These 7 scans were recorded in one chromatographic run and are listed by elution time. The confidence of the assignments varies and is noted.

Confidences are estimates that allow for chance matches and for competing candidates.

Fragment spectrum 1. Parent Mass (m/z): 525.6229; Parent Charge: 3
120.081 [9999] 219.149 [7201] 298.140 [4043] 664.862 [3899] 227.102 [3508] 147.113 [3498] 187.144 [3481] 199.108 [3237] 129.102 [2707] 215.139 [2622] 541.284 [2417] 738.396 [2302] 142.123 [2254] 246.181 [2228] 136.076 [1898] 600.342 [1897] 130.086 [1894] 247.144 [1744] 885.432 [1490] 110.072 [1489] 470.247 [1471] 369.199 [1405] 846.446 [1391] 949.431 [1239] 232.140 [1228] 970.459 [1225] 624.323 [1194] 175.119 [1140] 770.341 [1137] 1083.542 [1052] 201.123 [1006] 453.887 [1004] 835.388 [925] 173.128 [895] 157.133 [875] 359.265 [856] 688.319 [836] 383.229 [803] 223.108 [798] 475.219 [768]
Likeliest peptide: VFEGN(+0.98)RPTNSILVK, possible; else VFEGNRPTN(+0.98)SILVK, possible
The peaks do not settle the modification site.
Ions assigned for the first candidate:
120.081  imm(F)
219.149  a2
664.862  y12++
147.113  y1
199.108  internal PT
129.102  y1-H2O
738.396  y13++
246.181  y2
600.342  y11++
130.086  y1-NH3
247.144  b2
201.123  internal SI
173.128  internal SI-CO
359.265  y3

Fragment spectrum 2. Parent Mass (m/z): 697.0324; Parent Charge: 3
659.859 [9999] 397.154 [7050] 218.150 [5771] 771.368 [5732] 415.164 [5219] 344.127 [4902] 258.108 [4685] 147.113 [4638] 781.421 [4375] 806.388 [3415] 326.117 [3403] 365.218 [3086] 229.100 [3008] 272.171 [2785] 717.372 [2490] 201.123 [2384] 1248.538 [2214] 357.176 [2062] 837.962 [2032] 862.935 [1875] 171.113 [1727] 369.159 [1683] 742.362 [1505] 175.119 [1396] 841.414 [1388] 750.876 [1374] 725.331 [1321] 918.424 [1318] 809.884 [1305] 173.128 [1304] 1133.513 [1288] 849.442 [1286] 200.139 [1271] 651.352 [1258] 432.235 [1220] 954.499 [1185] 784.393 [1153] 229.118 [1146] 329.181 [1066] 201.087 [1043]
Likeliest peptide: C(+39.99)LSALKDQRVEAEQLFAK, likely
Ions assigned:
659.859  y11++
397.154  b4-H2O
218.150  y2
771.368  b7
415.164  b4
344.127  b3
258.108  internal EQ
147.113  y1
781.421  y13++
806.388  b14++
326.117  b3-H2O
365.218  y3
229.100  a2
717.372  y12++
201.123  y2-NH3
837.962  y14++
862.935  b15++
742.362  b13++
200.139  y2-H2O
651.352  y11-NH3++
229.118  internal VE
201.087  internal EA

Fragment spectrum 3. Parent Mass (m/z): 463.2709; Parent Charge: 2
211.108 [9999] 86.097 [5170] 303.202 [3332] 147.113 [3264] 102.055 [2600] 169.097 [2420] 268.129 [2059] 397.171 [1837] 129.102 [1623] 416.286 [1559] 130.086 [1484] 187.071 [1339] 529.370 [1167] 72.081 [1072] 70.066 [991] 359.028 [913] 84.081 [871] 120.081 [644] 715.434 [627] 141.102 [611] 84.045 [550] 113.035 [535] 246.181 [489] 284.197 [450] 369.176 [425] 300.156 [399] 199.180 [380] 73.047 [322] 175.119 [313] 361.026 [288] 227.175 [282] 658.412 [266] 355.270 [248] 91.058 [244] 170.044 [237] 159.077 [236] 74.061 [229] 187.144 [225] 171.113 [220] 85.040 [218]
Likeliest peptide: LN(-17.03)GEIIGVK, likely
Ions assigned:
211.108  b2
86.097  imm(L/I)
303.202  y3
147.113  y1
102.055  imm(E)
268.129  b3
397.171  b4
129.102  y1-H2O
416.286  y4
130.086  y1-NH3
187.071  internal GE
529.370  y5
72.081  imm(V)
84.081  imm(K-NH3)
715.434  y7
84.045  imm(E-H2O)
246.181  y2
284.197  internal IIG
369.176  a4
300.156  internal GEI
199.180  internal II-CO
227.175  internal II
658.412  y6
159.077  internal GE-CO
171.113  internal IG

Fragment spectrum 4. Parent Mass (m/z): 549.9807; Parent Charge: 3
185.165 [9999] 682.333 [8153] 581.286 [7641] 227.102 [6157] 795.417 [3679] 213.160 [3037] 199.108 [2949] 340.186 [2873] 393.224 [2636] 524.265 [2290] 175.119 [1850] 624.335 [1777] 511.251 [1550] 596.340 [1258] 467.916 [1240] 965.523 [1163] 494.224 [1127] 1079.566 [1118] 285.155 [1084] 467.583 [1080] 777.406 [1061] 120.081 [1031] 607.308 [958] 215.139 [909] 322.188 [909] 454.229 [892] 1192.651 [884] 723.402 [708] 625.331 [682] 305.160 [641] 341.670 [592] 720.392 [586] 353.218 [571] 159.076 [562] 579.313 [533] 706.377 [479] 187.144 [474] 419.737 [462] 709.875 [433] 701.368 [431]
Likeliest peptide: KKTINVADIESMVAK as its M+1 isotope, possible
Ions assigned:
777.406  y7
706.377  b13-H2O++

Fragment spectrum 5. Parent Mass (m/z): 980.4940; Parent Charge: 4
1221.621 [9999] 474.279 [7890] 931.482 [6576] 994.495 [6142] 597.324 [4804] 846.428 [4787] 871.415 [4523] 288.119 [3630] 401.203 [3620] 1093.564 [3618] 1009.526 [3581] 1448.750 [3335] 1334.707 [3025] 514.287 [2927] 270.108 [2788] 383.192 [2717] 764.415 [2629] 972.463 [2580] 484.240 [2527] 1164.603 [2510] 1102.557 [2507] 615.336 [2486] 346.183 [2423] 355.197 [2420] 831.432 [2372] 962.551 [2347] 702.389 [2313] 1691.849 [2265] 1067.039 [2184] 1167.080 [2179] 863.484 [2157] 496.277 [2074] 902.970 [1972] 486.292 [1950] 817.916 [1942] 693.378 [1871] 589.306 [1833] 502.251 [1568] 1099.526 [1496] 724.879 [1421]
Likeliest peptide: ESALLTPTGNTTALDVEADGVGLGWNLGAVYELDKGNR as its M+2 isotope, likely; else ESALLTPTGN(+0.98)TTALDVEADGVGLGWNLGAVYELDKGNR as its M+1 isotope, unlikely
A deamidated peptide is hard to tell from a heavier isotope of the unmodified one.
Ions assigned for the first candidate:
1221.621  y11
474.279  y4
931.482  y17++
994.495  y8
597.324  b6-H2O
846.428  y15++
288.119  b3
401.203  b4
1093.564  y9
1009.526  y19++
1448.750  y13
1334.707  y12
514.287  b5
270.108  b3-H2O
383.192  b4-H2O
1164.603  y10
1102.557  y21++
615.336  b6
346.183  y3
831.432  y7
702.389  y6
1691.849  y15
1067.039  y20++
1167.080  y22++
496.277  b5-H2O
902.970  y16++
486.292  a5
817.916  y14++
589.306  y5
724.879  y13++

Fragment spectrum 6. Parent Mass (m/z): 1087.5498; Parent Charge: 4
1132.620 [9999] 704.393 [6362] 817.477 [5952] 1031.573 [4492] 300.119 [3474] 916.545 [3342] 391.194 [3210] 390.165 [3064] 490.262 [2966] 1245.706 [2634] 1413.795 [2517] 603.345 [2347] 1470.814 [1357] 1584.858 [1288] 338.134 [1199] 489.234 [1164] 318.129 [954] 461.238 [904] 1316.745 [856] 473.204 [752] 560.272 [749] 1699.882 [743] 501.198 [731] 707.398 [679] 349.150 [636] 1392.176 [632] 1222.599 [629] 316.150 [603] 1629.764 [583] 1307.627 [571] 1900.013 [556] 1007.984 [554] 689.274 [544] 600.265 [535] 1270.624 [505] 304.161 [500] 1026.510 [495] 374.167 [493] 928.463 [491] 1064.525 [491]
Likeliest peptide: TSEPEYVANYLQWHLDQKEISLDNGPAITDVITLVSER as its M+3 isotope, probable
Explained intensity: 87%
Ions assigned:
1132.620  y10
704.393  y6
817.477  y7
1031.573  y9
300.119  b3-H2O
916.545  y8
391.194  y3
390.165  internal PEY
490.262  y4
1245.706  y11
1413.795  y13
603.345  y5
1470.814  y14
1584.858  y15
489.234  internal PEYV
318.129  b3
1316.745  y12
560.272  internal PEYVA
1699.882  y16
707.398  y13++
349.150  internal ANY
316.150  internal SLD
1900.013  y18
689.274  b6-H2O
304.161  y2
374.167  y3-NH3

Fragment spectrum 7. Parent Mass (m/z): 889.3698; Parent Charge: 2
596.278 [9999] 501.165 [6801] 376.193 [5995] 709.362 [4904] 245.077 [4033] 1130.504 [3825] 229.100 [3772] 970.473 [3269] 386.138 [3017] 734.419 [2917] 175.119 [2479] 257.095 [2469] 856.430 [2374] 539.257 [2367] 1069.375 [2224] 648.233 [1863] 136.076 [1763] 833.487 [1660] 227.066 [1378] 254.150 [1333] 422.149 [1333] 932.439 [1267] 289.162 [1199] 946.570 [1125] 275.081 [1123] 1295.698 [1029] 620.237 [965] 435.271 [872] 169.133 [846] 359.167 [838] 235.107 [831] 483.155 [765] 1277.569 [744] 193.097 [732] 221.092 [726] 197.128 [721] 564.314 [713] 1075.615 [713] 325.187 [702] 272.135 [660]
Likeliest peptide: C(+39.99)IEDFC(+57.02)NFLGYSNR, likely
Ions assigned:
596.278  y5
501.165  b4
376.193  y3
709.362  y6
245.077  internal ED
1130.504  y9
229.100  a2
970.473  y8
386.138  b3
175.119  y1
257.095  b2
856.430  y7
539.257  y4
1069.375  b8
648.233  b5
136.076  imm(Y)
227.066  internal ED-H2O
422.149  internal FC(+57.02)N
289.162  y2
275.081  internal C(+57.02)N
620.237  a5
359.167  y3-NH3
483.155  b4-H2O
1277.569  y10
193.097  internal GY-CO
221.092  internal GY
272.135  y2-NH3

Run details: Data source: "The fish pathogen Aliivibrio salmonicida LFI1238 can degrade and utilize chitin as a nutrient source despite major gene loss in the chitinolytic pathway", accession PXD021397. Sample: Aliivibrio salmonicida LFI1238. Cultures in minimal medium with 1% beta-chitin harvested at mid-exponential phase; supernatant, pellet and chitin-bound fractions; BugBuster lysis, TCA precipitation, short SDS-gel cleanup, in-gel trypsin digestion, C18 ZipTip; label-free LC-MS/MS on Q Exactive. Sample conditions: strain: LFI1238; medium: minimal medium with 1% beta-chitin as sole carbon source; time: mid-exponential phase. Protease: trypsin. The spectra come from Q Exactive, and fragmentation was by HCD.